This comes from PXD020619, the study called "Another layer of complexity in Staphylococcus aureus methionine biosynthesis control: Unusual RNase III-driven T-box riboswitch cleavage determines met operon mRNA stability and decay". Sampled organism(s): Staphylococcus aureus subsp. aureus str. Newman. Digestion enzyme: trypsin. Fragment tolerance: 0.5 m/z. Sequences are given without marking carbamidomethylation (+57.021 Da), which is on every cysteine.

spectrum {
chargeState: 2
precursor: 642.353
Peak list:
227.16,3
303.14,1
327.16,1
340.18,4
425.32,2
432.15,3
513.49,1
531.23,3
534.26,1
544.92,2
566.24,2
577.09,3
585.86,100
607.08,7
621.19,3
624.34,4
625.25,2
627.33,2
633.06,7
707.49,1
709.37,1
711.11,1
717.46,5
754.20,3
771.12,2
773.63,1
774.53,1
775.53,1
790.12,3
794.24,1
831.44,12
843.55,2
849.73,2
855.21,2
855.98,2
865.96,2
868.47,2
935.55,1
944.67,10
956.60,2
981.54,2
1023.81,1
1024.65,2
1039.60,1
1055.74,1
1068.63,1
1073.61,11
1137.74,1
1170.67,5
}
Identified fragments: 432.15: y(4)+ | 531.23: y(5)+ | 717.46: y(6)+ | 831.44: y(7)+ | 944.67: y(8)+ | 1073.61: y(9)+ | 1170.67: y(10)+ | 585.86: y(10)++ | 340.18: b(3)+ | 981.54: b(8)+
Sequence: IPEINWVEGVK
Chance of being right: 0.99
Molecular formula: C60H94N14O17 | Monoisotopic mass: 1282.6921 Da | Explained intensity: 66% | Bonds covered: 8 of 10 | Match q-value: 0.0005 | From protein: Haloacid dehalogenase-like hydrolase (NWMN_0517, A0A0H3K6G3) | Protein positions: 95-105 | Organism: Staphylococcus aureus | Order taken from the database: G9-K11